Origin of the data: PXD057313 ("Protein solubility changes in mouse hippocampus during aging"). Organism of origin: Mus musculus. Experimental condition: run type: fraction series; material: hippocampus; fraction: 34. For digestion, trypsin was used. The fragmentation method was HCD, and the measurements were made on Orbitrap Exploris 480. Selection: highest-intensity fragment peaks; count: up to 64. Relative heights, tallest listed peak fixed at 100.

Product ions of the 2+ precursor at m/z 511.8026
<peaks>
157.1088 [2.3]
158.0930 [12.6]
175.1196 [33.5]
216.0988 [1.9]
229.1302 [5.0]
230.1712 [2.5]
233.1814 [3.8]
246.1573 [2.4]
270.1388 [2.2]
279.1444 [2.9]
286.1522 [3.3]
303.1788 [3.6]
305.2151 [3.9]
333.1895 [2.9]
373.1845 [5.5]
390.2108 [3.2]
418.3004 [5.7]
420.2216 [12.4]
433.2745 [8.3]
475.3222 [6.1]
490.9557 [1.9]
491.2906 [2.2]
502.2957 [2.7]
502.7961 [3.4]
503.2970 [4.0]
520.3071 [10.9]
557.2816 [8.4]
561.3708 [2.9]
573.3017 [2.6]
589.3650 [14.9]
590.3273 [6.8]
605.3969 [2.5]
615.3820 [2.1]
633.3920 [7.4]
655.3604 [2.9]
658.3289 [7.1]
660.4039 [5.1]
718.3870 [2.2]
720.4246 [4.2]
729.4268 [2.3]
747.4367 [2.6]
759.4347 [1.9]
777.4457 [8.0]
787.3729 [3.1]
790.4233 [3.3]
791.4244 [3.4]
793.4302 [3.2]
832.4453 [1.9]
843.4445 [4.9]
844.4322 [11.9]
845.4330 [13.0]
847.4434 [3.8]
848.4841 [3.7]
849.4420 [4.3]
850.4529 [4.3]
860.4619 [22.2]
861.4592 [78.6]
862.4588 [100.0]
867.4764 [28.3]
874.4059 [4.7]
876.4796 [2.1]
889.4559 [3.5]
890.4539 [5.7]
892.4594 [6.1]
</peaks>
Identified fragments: 175.12 y(1), 246.16 y(2), 303.18 y(3), 390.21 y(4), 503.30 y(5), 590.33 y(6), 433.27 b(1), 520.31 b(2), 633.39 b(3), 720.42 b(4), 777.45 b(5), 848.48 b(6), 157.11 y(1)-H2O, 158.09 y(1)-NH3, 229.13 y(2)-NH3, 286.15 y(3)-NH3, 373.18 y(4)-NH3, 573.30 y(6)-NH3, 502.30 b(2)-H2O, 615.38 b(3)-H2O, 759.43 b(5)-H2O, 605.40 a(3), 502.80 parent-H2O++, 216.10 internal SGA, 305.22 intact tag
Plausible peptides:
* [TMTpro]-QSLSGAR (confidence 0.99)
PTMs: a TMTpro tag on the N-terminus
Formula: C36[13C]7H76N12[15N]2O14
Monoisotopic mass: 1021.5841 Da
Intensity explained: 27%
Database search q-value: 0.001
Protein match: Protein TANC2 (Tanc2, A2A690)
Species: Mus musculus
Neutral mass: 1021.591 Da